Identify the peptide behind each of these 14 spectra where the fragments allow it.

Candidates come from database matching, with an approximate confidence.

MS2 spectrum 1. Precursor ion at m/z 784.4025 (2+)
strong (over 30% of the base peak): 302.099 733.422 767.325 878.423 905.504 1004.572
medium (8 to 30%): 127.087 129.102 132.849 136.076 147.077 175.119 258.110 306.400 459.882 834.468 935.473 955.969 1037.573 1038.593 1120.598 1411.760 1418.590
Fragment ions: 175.119 y1 | 733.422 y7 | 834.468 y8 | 905.504 y9 | 1004.572 y10 | 302.099 b3 | 136.076 imm. Y
Match: ADDYVVATGVTTTVR
Match confidence: high
PTMs: none
Explained intensity: 48%
Cleavages seen: 6 of 14
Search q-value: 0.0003
Protein's organism: Pseudomonas aeruginosa

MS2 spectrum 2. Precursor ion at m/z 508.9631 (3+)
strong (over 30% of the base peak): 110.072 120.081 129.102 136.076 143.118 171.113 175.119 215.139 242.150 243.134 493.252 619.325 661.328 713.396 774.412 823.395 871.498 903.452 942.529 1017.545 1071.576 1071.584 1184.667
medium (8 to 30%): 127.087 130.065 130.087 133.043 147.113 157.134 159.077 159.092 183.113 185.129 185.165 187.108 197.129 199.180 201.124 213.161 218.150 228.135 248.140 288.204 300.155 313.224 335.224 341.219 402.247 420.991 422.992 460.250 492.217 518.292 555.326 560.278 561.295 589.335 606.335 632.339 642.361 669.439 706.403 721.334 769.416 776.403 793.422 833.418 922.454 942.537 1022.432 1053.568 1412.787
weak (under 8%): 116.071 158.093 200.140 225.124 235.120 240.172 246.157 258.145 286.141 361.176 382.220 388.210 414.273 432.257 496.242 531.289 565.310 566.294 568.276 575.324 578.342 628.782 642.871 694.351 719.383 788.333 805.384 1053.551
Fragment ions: 147.113 y1 | 414.273 y4 | 669.439 y6 | 335.224 y6^2+ | 871.498 y8 | 942.537 y9 | 1071.576 y10 | 1184.667 y11 | 642.361 y12^2+ | 706.403 y14^2+ | 171.113 b2 | 242.150 b3 | 341.219 b4 | 129.102 y1-18 | 130.087 y1-17 | 1053.568 y10-18 | 143.118 a2 | 313.224 a4 | 228.135 internal-GAV
Match: LGAVIEASDVRPAVK
Match confidence: high
PTMs: none
Explained intensity: 25%
Cleavages seen: 10 of 14
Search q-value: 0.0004

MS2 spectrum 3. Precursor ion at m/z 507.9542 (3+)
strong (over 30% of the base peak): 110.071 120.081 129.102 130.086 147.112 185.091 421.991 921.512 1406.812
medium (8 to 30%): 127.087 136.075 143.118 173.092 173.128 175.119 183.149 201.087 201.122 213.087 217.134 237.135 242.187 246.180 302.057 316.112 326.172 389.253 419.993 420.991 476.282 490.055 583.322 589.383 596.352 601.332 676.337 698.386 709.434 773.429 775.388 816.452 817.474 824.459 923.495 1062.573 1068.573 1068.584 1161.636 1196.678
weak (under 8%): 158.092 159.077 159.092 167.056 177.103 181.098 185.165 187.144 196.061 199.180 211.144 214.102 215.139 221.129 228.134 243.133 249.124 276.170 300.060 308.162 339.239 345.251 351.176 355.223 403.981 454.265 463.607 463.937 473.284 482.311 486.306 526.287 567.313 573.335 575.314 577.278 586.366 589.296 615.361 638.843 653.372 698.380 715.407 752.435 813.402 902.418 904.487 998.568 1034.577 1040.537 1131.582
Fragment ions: 147.112 y1 | 246.180 y2 | 345.251 y3 | 173.128 y3^2+ | 482.311 y4 | 596.352 y5 | 709.434 y6 | 355.223 y6^2+ | 824.459 y7 | 921.512 y8 | 1068.584 y9 | 1196.678 y10 | 1406.812 y12 | 213.087 b2 | 326.172 b3 | 454.265 b4 | 601.332 b5 | 698.386 b6 | 813.402 b7 | 1040.537 b9 | 589.296 b10^2+ | 638.843 b11^2+ | 129.102 y1-18 | 130.086 y1-17 | 904.487 y8-17 | 526.287 y9-17^2+ | 308.162 b3-18 | 583.322 b5-18 | 185.091 a2 | 573.335 a5 | 183.149 internal-PL-28 | 211.144 internal-PL | 228.134 internal-LN | 237.135 internal-HV | 242.187 internal-LK | 276.170 internal-KF | 339.239 internal-PLK | 351.176 internal-NHV | 389.253 internal-LKF | 486.306 internal-PLKF | 676.337 internal-PDLNHV | 110.071 imm. H | 120.081 imm. F
Match: DPLKFPDLNHVVK
Match confidence: very high
PTMs: none
Explained intensity: 57%
Cleavages seen: 12 of 12
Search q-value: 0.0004
Protein's organism: Pseudomonas aeruginosa

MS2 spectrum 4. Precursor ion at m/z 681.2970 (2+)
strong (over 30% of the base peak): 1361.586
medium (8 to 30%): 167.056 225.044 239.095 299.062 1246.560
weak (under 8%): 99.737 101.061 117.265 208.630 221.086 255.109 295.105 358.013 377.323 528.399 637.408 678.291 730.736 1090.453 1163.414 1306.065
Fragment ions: 678.291 y6 | 1090.453 y10 | 1246.560 y11 | 255.109 b2-17 | 1361.586 precursor
Match: DRPEADC(cam)GTANR
Match confidence: high
PTMs: carbamidomethylation on C7
Explained intensity: 59%
Cleavages seen: 3 of 11
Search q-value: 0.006

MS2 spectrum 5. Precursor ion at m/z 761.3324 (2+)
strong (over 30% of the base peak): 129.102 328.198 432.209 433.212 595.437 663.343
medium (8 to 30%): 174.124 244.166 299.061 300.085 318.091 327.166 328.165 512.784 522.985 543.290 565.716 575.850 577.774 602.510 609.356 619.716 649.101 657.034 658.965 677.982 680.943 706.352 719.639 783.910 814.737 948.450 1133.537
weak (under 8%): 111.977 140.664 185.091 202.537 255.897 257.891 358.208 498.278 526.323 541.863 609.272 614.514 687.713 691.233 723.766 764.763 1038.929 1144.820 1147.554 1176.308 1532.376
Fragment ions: 244.166 y2 | 358.208 y3 | 543.290 y5 | 706.352 y6 | 948.450 y8 | 1133.537 y10 | 318.091 b3 | 129.102 y1-18 | 300.085 b3-18
Match: DSDAGQNQYGQNPK
Match confidence: high
PTMs: none
Explained intensity: 18%
Cleavages seen: 7 of 13
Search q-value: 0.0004
Protein's organism: Pseudomonas aeruginosa

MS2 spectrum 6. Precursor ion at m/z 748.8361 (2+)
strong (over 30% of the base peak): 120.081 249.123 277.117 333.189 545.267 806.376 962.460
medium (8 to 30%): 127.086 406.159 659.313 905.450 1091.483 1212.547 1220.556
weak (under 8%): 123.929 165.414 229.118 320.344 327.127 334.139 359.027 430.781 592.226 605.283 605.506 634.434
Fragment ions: 333.189 y3 | 545.267 y5 | 659.313 y6 | 806.376 y7 | 905.450 y8 | 962.460 y9 | 1220.556 y11 | 277.117 b2 | 406.159 b3 | 592.226 b5 | 249.123 a2 | 120.081 imm. F
Match: FEEEGVFNPDTGR
Match confidence: very high
PTMs: none
Explained intensity: 79%
Cleavages seen: 8 of 12
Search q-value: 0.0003

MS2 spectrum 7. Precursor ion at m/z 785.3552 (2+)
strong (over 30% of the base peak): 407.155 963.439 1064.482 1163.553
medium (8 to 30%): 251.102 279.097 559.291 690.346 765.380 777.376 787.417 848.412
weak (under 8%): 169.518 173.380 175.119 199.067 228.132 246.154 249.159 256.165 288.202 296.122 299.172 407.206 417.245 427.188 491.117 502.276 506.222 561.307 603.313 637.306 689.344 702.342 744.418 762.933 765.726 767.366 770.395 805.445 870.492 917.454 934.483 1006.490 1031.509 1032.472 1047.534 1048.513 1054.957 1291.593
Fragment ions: 175.119 y1 | 288.202 y2 | 417.245 y3 | 603.313 y5 | 690.346 y6 | 777.376 y7 | 848.412 y8 | 963.439 y9 | 1064.482 y10 | 1163.553 y11 | 1291.593 y12 | 279.097 b2 | 407.155 b3 | 506.222 b4 | 637.306 y12-18^2+ | 251.102 a2 | 228.132 internal-QV
Match: DYQVTDASSGEELR
Match confidence: very high
PTMs: none
Explained intensity: 72%
Cleavages seen: 11 of 13
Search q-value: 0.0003

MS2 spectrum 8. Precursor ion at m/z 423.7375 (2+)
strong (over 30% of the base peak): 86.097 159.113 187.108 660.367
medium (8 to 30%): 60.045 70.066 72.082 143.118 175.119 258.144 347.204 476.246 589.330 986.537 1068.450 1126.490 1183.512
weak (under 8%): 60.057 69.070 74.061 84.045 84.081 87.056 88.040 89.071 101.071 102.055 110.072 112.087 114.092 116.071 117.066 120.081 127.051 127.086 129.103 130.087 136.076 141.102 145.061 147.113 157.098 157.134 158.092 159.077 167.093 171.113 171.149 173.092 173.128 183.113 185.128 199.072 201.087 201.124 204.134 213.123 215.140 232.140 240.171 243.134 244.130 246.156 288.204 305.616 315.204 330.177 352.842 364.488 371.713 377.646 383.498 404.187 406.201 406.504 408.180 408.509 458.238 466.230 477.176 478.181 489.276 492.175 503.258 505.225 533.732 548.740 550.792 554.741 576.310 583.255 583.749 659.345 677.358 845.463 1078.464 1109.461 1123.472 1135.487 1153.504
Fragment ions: 175.119 y1 | 246.156 y2 | 347.204 y3 | 476.246 y4 | 589.330 y5 | 660.367 y6 | 187.108 b2 | 258.144 b3 | 158.092 y1-17 | 330.177 y3-17 | 458.238 y4-18 | 60.045 a1 | 159.113 a2 | 143.118 internal-VA-28 | 157.134 internal-AL-28 | 171.113 internal-VA | 173.092 internal-TA | 185.128 internal-AL | 215.140 internal-LE-28 | 243.134 internal-LE | 72.082 imm. V | 74.061 imm. T | 84.045 imm. E-18 | 86.097 imm. L/I | 102.055 imm. E | 112.087 imm. R-17
Match: SVALETAR
Match confidence: very high
PTMs: none
Explained intensity: 64%
Cleavages seen: 6 of 7
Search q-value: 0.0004

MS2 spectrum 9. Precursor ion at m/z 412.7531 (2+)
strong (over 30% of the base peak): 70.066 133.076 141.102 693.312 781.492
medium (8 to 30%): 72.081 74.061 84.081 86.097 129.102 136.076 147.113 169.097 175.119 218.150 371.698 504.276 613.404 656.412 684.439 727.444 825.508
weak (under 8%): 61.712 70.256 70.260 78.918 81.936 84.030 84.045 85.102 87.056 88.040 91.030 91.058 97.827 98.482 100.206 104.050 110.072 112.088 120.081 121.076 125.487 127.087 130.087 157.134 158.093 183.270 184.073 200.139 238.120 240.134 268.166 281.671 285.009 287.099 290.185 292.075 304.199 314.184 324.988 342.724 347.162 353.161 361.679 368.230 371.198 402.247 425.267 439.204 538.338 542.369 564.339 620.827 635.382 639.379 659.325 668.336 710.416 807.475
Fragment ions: 147.113 y1 | 218.150 y2 | 656.412 y7 | 727.444 y8 | 169.097 b2 | 240.134 b3 | 368.230 b4 | 129.102 y1-18 | 130.087 y1-17 | 200.139 y2-18 | 639.379 y7-17 | 710.416 y8-17 | 141.102 a2 | 70.066 imm. P | 84.081 imm. K-17
Match: PAAKPAAAK
Match confidence: low
Not ruled out: PAAAKPAAK [very low]

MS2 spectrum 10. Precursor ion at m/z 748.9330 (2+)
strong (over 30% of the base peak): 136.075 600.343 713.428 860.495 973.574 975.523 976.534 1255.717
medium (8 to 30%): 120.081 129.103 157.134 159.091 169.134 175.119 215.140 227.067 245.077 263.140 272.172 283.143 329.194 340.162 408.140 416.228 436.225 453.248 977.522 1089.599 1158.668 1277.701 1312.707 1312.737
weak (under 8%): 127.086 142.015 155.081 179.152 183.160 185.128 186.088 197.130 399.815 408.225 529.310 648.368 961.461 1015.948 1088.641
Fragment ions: 175.119 y1 | 272.172 y2 | 329.194 y3 | 416.228 y4 | 529.310 y5 | 600.343 y6 | 713.428 y7 | 860.495 y8 | 973.574 y9 | 1158.668 y11 | 1255.717 y12 | 1312.737 y13 | 185.128 b2 | 648.368 y13-17^2+ | 157.134 a2 | 127.086 internal-GP-28 | 155.081 internal-GP | 186.088 internal-GQ | 283.143 internal-PGQ | 340.162 internal-GPGQ | 120.081 imm. F
Match: AIGPGQLFIALSGPR
Match confidence: very high
PTMs: none
Explained intensity: 57%
Cleavages seen: 12 of 14
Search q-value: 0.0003
Protein's organism: Pseudomonas aeruginosa

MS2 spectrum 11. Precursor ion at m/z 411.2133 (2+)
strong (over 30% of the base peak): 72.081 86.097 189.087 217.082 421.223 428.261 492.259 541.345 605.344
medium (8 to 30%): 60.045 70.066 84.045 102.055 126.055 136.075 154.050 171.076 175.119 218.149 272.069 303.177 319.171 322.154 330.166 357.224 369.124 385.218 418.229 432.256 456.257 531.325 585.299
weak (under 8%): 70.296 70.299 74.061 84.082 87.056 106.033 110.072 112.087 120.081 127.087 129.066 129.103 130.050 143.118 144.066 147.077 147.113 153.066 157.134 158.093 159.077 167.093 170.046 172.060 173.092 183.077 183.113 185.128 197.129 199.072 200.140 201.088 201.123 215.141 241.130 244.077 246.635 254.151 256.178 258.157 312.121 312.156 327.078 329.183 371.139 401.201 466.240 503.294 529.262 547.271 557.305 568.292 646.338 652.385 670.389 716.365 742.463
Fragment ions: 175.119 y1 | 322.154 y2 | 421.223 y3 | 492.259 y4 | 246.635 y4^2+ | 605.344 y5 | 303.177 y5^2+ | 217.082 b2 | 330.166 b3 | 401.201 b4 | 158.093 y1-17 | 258.157 y2-64 | 357.224 y3-64 | 428.261 y4-64 | 541.345 y5-64 | 670.389 y6-64 | 199.072 b2-18 | 312.156 b3-18 | 60.045 a1 | 189.087 a2 | 157.134 internal-LA-28 | 185.128 internal-LA | 72.081 imm. V | 84.045 imm. E-18 | 86.097 imm. L/I | 102.055 imm. E | 112.087 imm. R-17
Match: SELAVM(ox)R
Match confidence: very high
PTMs: oxidation on M6
Explained intensity: 70%
Cleavages seen: 5 of 6
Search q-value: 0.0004

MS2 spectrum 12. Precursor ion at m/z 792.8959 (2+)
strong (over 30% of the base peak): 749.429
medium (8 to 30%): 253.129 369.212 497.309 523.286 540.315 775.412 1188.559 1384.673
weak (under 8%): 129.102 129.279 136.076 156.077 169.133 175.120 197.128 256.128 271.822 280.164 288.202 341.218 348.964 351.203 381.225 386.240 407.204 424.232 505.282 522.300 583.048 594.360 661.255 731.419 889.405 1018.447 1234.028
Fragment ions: 175.120 y1 | 288.202 y2 | 889.405 y8 | 1018.447 y9 | 1188.559 y11 | 1384.673 y13 | 280.164 b3-18
Match: VTPVGLEGDEQGDLR
Match confidence: high
PTMs: none
Explained intensity: 16%
Cleavages seen: 6 of 14
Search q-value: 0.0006

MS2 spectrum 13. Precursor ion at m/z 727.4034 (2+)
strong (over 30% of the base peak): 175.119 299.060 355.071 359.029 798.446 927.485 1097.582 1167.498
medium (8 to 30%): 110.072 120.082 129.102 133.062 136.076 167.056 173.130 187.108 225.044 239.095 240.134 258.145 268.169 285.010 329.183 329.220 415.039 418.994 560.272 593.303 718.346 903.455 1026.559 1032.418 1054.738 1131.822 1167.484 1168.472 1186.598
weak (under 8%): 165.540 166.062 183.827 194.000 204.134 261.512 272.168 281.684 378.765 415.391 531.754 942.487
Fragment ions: 175.119 y1 | 798.446 y7 | 927.485 y8 | 1026.559 y9 | 258.145 b3 | 240.134 b3-18 | 173.130 a2 | 329.183 internal-TGVA
Match: VTGVAVEPIVDAQR
Match confidence: high
PTMs: none
Explained intensity: 27%
Cleavages seen: 5 of 13
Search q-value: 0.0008

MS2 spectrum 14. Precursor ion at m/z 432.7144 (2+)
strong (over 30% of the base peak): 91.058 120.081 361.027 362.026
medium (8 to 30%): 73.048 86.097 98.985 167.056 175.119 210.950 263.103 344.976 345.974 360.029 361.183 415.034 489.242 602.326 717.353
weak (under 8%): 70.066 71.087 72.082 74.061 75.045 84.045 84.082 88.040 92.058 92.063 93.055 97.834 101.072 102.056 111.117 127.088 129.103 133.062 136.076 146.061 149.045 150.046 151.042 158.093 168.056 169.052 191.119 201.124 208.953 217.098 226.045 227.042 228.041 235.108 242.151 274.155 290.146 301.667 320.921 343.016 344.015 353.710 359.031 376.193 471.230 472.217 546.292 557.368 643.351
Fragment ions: 175.119 y1 | 290.146 y2 | 361.183 y3 | 489.242 y4 | 602.326 y5 | 301.667 y5^2+ | 717.353 y6 | 263.103 b2 | 158.093 y1-17 | 471.230 y4-18 | 472.217 y4-17 | 235.108 a2 | 84.045 imm. Q-17 | 86.097 imm. L/I | 88.040 imm. D | 101.072 imm. Q | 120.081 imm. F
Match: FDIQADR
Match confidence: very high
PTMs: none
Explained intensity: 29%
Cleavages seen: 6 of 6
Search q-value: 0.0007
Protein's organism: Pseudomonas aeruginosa

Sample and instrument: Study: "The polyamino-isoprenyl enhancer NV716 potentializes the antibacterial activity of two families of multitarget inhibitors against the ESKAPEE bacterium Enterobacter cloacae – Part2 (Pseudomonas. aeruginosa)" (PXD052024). The sample was taken from Pseudomonas aeruginosa BWHPSA046. Peptides were generated by digestion with trypsin. Acquisition was done on Q Exactive Plus. Fragments with a clear isotope pattern were recalculated as singly charged ions.